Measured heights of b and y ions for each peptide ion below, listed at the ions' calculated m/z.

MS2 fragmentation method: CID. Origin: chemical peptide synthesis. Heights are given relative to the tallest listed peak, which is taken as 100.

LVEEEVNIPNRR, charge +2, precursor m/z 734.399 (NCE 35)
213.160	3	b2
331.220	4	y2
342.202	8	b3
385.225	11	y6(2+)
434.759	57	y7(2+)
471.245	8	b4
499.281	72	y8(2+)
542.316	34	y4
563.802	100	y9(2+)
600.288	17	b5
628.323	22	y10(2+)
655.400	14	y5
677.857	13	y11(2+)
699.356	16	b6
769.443	12	y6
813.399	14	b7
868.511	11	y7
926.483	21	b8
997.554	3	y8
1023.536	1	b9
1126.596	3	y9
1255.639	3	y10
1293.680	32	b11

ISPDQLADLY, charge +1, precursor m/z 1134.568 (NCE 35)
410.192	1	y3
413.203	2	b4
541.262	7	b5
594.313	11	y5
654.346	12	b6
722.372	4	y6
725.383	15	b7
840.410	39	b8
934.452	57	y8
953.494	100	b9
1021.484	2	y9

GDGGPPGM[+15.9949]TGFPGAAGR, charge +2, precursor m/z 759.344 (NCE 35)
232.140	2	y2
303.178	4	y3
366.693	2	y8(2+)
374.215	1	y4
384.151	2	b5
431.236	2	y5
528.289	70	y6
567.772	1	y12(2+)
616.298	100	y13(2+)
644.809	14	y14(2+)
673.320	17	y15(2+)
675.357	6	y7
685.261	5	b8
730.833	1	y16(2+)
732.379	14	y8
786.309	3	b9
833.426	13	y9
843.330	2	b10
980.462	3	y10
990.399	22	b11
1037.483	4	y11
1134.536	11	y12
1215.510	4	b14
1231.589	2	y13
1286.547	4	b15
1343.568	1	b16